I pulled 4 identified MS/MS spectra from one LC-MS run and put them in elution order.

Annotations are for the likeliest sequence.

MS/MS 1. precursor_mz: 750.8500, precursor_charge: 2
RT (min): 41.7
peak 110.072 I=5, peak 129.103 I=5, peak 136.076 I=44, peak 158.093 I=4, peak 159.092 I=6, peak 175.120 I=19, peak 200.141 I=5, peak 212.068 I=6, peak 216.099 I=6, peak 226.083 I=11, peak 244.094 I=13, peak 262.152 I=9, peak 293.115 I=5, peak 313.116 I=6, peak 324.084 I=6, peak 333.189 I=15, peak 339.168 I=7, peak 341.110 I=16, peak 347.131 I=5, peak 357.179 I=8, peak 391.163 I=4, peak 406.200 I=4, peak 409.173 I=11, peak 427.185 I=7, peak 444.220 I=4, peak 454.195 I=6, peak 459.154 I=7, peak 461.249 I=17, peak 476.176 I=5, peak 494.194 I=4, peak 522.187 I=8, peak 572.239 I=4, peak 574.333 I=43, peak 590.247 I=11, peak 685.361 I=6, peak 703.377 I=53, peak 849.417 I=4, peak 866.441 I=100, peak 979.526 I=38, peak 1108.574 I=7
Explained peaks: 175.120 [y1+] | 262.152 [y2+] | 333.189 [y3+] | 461.249 [y4+] | 574.333 [y5+] | 703.377 [y6+] | 866.441 [y7+] | 979.526 [y8+] | 293.115 [b2+] | 522.187 [b4+] | 158.093 [y1-NH3+] | 444.220 [y4-NH3+] | 685.361 [y6-H2O+] | 849.417 [y7-NH3+] | 494.194 [a4+] | 406.200 [internal-LYE] | 136.076 [Y immonium]
Peptide: [Acetyl]-YSNDLYELQASR
Estimated confidence: 0.90
Modified residues: acetylation on the N-terminus
Theoretical neutral mass: 1499.6892 Da
Bond coverage: 9 of 11

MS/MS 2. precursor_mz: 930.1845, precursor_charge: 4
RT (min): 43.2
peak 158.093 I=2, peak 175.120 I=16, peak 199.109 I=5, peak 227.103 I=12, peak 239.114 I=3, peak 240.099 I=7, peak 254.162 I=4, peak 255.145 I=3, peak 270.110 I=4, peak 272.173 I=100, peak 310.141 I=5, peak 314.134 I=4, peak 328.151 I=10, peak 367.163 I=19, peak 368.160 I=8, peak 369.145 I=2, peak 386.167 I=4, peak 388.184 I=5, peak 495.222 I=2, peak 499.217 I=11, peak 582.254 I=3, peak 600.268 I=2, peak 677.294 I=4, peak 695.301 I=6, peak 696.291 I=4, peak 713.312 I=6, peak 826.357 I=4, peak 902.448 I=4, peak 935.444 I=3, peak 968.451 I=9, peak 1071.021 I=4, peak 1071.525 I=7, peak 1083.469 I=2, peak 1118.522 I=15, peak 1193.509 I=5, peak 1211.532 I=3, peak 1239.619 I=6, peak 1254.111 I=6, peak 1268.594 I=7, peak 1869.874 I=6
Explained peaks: 175.120 [y1+] | 272.173 [y2+] | 1071.525 [y9+] | 1239.619 [y11+] | 1071.021 [y20++] | 1254.111 [y24++] | 386.167 [b3+] | 713.312 [b6+] | 1083.469 [b10+] | 1211.532 [b11+] | 158.093 [y1-NH3+] | 254.162 [y2-H2O+] | 255.145 [y2-NH3+] | 499.217 [y4-NH3+] | 239.114 [b2-H2O+] | 240.099 [b2-NH3+] | 368.160 [b3-H2O+] | 369.145 [b3-NH3+] | 695.301 [b6-H2O+] | 696.291 [b6-NH3+] | 1193.509 [b11-H2O+] | 199.109 [internal-TP] | 227.103 [internal-EP] | 270.110 [internal-PGD] | 310.141 [internal-PET-H2O] | 314.134 [internal-PES] | 328.151 [internal-PET] | 367.163 [internal-PPGD] | 495.222 [internal-HLED]
Peptide: QQEPETPESGQPPGDPSAAFQGKDPAAFSHLEDPR
Estimated confidence: 0.90
Modified residues: none
Theoretical neutral mass: 3716.6979 Da
Bond coverage: 9 of 34

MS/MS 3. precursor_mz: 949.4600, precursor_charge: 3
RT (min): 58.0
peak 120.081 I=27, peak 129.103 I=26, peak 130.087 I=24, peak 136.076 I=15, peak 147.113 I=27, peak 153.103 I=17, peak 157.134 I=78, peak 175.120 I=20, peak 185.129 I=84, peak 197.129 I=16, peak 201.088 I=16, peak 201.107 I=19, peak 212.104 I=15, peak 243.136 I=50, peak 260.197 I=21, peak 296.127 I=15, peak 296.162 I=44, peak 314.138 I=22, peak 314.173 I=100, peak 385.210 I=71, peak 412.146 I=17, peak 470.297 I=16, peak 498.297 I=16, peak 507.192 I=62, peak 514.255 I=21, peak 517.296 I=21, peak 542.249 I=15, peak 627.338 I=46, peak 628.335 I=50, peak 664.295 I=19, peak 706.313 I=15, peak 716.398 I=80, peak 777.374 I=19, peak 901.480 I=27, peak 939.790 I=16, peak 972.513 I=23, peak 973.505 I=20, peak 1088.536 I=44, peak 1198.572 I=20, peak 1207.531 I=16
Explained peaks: 147.113 [y1+] | 260.197 [y2+] | 517.296 [y4+] | 716.398 [y6+] | 901.480 [y8+] | 972.513 [y9+] | 185.129 [b2+] | 314.173 [b3+] | 385.210 [b4+] | 498.297 [b5+] | 627.338 [b6+] | 129.103 [y1-H2O+] | 130.087 [y1-NH3+] | 628.335 [y5-NH3+] | 1198.572 [y11-NH3+] | 296.162 [b3-H2O+] | 157.134 [a2+] | 470.297 [a5+] | 201.088 [internal-EA] | 243.136 [internal-LE] | 296.127 [internal-PDT-H2O] | 314.138 [internal-PDT] | 507.192 [internal-PMYD] | 136.076 [Y immonium]
Peptide: ALEALEPMYDPDTLAQDANAAQQELK with an M+1 precursor
Estimated confidence: 0.90
Modified residues: none
Theoretical neutral mass: 2844.3488 Da
Bond coverage: 11 of 25

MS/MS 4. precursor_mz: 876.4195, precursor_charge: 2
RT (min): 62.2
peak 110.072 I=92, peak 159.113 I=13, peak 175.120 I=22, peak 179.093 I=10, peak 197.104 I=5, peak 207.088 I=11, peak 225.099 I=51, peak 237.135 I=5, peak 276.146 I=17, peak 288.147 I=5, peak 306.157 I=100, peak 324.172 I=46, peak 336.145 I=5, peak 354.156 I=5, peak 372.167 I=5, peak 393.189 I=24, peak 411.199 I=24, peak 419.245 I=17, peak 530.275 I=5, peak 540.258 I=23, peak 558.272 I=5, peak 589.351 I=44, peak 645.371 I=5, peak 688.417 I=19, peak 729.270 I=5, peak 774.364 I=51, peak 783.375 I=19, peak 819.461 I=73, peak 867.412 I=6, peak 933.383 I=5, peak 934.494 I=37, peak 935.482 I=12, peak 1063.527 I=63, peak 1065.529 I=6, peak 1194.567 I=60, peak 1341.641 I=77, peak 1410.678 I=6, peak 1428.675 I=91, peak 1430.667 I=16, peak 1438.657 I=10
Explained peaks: 175.120 [y1+] | 306.157 [y2+] | 419.245 [y3+] | 589.351 [y5+] | 688.417 [y6+] | 819.461 [y7+] | 934.494 [y8+] | 1063.527 [y9+] | 1194.567 [y10+] | 1341.641 [y11+] | 1428.675 [y12+] | 783.375 [y13++] | 324.172 [b3+] | 411.199 [b4+] | 558.272 [b5+] | 933.383 [b8+] | 1410.678 [y12-H2O+] | 774.364 [y13-H2O++] | 393.189 [b4-H2O+] | 540.258 [b5-H2O+] | 159.113 [a2+] | 530.275 [a5+] | 867.412 [parent-H2O++] | 197.104 [internal-HS-CO] | 207.088 [internal-HS-H2O] | 225.099 [internal-HS] | 237.135 [internal-VH] | 354.156 [internal-HSF-H2O] | 372.167 [internal-HSF] | 110.072 [H immonium]
Peptide: SVHSFMEDMVGILMR
Estimated confidence: 0.99
Modified residues: none
Theoretical neutral mass: 1750.8205 Da
Bond coverage: 12 of 14

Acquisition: The biological material was derived from Homo sapiens. Protease for the digest: trypsin. Fragmentation = HCD.